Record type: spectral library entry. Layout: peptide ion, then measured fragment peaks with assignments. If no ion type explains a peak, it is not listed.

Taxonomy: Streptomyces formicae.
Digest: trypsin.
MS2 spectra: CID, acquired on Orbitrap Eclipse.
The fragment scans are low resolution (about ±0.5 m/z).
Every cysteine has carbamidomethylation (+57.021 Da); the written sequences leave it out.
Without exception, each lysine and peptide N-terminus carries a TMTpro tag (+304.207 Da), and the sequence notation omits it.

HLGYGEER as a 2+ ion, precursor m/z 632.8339
304.14 = 46 y2, 442.24 = 23 b1, 545.74 = 15 b7 2+, 555.30 = 24 b2, 623.69 = 63 precursor-H2O 2+, 710.22 = 26 y6,
775.37 = 11 b4, 823.48 = 22 y7, 961.54 = 100 b6, 1090.52 = 50 b7, 1091.43 = 13 b7 isotope
Probability: 0.99

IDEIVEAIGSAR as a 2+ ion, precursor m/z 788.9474
390.24 = 20 y4, 418.27 = 30 b1, 533.31 = 70 b2, 574.34 = 51 y6, 662.39 = 39 b3, 703.34 = 28 y7,
775.43 = 29 b4, 780.02 = 41 precursor-H2O 2+, 802.39 = 26 y8, 846.46 = 27 a5, 874.50 = 20 b5, 915.54 = 28 y9,
1003.57 = 53 b6, 1044.55 = 100 y10, 1074.64 = 60 b7, 1159.61 = 88 y11, 1187.74 = 33 b8
Probability: 0.99